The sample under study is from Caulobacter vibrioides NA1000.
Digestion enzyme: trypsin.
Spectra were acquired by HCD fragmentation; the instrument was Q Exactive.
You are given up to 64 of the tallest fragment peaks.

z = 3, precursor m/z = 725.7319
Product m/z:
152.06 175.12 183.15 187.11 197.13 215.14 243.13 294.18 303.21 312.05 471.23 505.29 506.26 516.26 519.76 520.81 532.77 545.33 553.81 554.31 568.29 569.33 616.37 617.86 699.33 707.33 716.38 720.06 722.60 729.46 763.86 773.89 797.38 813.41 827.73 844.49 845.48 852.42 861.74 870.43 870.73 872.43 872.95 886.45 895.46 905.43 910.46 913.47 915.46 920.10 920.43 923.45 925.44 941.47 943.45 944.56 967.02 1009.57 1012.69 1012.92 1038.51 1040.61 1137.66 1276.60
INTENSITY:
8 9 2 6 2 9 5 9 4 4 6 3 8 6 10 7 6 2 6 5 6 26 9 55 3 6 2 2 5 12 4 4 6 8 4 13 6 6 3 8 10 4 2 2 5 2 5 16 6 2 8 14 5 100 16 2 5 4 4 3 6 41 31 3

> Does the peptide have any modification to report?
Negative.

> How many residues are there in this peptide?
Residues: 20.

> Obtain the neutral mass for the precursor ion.
It comes to 2174.174 Da, via (m/z − 1.00728) × 3.

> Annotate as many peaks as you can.
197.13 int. PV | 215.14 a2 | 243.13 b2 | 294.18 int. PPV | 303.21 y2 | 471.23 b9^2 | 506.26 int. PPPVD | 519.76 b10^2 | 520.81 y9^2 | 545.33 y4 | 568.29 b11^2 | 569.33 b5 | 616.37 y5 | 617.86 y11^2 | 720.06 parent-NH3^3 | 729.46 y6 | 813.41 b7 | 844.49 y7 | 852.42 b8-H2O | 870.43 b8 | 872.95 y16-H2O^2 | 913.47 a9 | 923.45 b9-H2O | 941.47 b9 | 967.02 y18^2 | 1038.51 b10 | 1040.61 y9 | 1137.66 y10

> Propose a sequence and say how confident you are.
EILGREDGAPPPVDLALERK [99%]

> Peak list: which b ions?
b2, b5, b7, b8, b9, b10 and b11.

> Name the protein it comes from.
Phosphoribosylformylglycinamidine synthase subunit PurL (purL, Q9A5F0), residues 596 to 615.

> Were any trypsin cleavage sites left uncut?
Cleavage did not occur after R5 and R19; the total is 2.

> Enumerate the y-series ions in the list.
y2, y4, y5, y6, y7, y9, y10, y11 and y18.